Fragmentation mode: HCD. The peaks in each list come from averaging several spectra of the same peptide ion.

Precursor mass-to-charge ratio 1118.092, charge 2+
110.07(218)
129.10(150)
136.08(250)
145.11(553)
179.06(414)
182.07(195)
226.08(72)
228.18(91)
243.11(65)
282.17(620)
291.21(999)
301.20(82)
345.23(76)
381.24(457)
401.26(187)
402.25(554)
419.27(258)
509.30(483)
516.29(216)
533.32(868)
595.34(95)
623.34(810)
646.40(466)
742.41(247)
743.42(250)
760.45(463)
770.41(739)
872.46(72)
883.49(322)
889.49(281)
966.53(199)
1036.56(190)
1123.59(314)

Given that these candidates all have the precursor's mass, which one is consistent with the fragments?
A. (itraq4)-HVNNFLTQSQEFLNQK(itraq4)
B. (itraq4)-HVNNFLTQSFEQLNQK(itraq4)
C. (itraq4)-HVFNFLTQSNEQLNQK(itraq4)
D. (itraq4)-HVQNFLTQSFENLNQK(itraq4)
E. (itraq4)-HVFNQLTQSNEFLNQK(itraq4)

Answer: D

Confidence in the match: 0.99
Matched peaks: 291.21 (y_1) | 419.27 (y_2) | 533.32 (y_3) | 646.40 (y_4) | 760.45 (y_5) | 889.49 (y_6) | 1036.56 (y_7) | 1123.59 (y_8) | 282.17 (b_1) | 381.24 (b_2) | 509.30 (b_3) | 623.34 (b_4) | 770.41 (b_5) | 883.49 (b_6) | 401.26 (y_2-H2O) | 402.25 (y_2-NH3) | 516.29 (y_3-NH3) | 743.42 (y_5-NH3) | 872.46 (y_6-NH3) | 966.53 (b_7-H2O) | 595.34 (a_4) | 742.41 (a_5) | 243.11 (QN internal) | 110.07 (imm(H)) | 145.11 (intact tag)